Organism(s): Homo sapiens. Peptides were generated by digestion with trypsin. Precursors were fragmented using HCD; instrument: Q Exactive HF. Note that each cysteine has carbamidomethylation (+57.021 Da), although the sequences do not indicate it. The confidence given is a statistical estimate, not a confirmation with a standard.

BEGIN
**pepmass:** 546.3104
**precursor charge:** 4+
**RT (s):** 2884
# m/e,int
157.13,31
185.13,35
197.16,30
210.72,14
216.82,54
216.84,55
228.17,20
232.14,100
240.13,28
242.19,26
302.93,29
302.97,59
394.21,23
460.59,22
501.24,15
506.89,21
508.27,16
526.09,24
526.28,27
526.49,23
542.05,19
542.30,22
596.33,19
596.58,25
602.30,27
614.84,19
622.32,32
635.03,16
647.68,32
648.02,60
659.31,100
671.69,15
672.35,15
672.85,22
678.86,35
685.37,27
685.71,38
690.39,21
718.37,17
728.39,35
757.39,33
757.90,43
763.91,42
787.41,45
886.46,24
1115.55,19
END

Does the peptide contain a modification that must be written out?
No modification to report.

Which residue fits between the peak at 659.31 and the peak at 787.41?
With a residue mass of 128.09, lysine (K) matches the gap of 128.10.

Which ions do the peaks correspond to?
y2 (232.14), y5 (501.24), y6 (602.30), y7 (659.31), y8 (787.41), y8²⁺ (394.21), y9 (886.46), y12²⁺ (614.84), y13²⁺ (672.35), y15²⁺ (757.39), y19³⁺ (647.68), y20³⁺ (685.37), b2 (242.19), prec-NH3⁴⁺ (542.05), prec-NH3⁴⁺ iso1 (542.30), y19³⁺ iso1 (648.02), y13²⁺ iso1 (672.85), y20³⁺ iso1 (685.71), y15²⁺ iso1 (757.90)

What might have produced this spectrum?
{"KLAVEKGIDLTQVKGTGPDGR": "near certain, 99%"}

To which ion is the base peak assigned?
m/z 659.31 = y7; the last 7 residues (GTGPDGR), charge 1+.